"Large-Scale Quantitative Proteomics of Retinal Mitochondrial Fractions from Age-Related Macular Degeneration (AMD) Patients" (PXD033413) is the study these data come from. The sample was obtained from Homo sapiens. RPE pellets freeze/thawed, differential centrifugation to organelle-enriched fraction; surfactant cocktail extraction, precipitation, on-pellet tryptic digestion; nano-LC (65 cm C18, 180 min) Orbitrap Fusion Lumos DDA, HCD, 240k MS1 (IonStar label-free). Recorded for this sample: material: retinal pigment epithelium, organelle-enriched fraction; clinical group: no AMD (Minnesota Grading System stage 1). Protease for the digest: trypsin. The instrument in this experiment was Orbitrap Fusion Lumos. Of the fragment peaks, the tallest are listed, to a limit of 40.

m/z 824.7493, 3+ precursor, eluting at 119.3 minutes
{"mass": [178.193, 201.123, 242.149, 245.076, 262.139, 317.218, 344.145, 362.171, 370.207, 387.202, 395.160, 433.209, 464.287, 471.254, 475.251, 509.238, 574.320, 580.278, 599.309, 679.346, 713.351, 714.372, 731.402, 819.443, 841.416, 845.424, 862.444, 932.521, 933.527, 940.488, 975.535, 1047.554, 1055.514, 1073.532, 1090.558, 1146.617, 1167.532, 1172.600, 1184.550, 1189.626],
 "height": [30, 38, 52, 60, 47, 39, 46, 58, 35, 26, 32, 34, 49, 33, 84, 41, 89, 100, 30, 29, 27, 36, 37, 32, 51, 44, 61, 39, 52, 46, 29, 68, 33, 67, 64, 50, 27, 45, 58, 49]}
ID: LQQTQNQVDEVVDIMR[Deamidated]VNVDK [90%]
Modified residues: citrullination on R16
Formula: C103H174N30O38S
Monoisotopic mass: 2471.2326 Da
Precursor error: -2.6 ppm
Explained intensity: 62%
Bond coverage: 17 of 20
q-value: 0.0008
Organism: Homo sapiens
Precursor neutral mass: 2471.226 Da
Order taken from the database: L1-Q2, N18-V19, D20-K21
Annotated peaks:
mz,ion
262.14,y2+ +DK
475.25,y4+ +NV
574.32,y5+ +V
731.40,y6+ +R[Deamidated]
862.44,y7+ +M
975.54,y8+ +I
1090.56,y9+ +D
1189.63,y10+ +V
242.15,b2+ +LQ
370.21,b3+ +Q
471.25,b4+ +T
599.31,b5+ +Q
713.35,b6+ +N
841.42,b7+ +Q
940.49,b8+ +V
1055.51,b9+ +D
1184.55,b10+ +E
714.37,y6-NH3+
845.42,y7-NH3+
1073.53,y9-NH3+
1172.60,y10-NH3+
1167.53,b10-NH3+
245.08,int(DE)
344.15,int(VDE)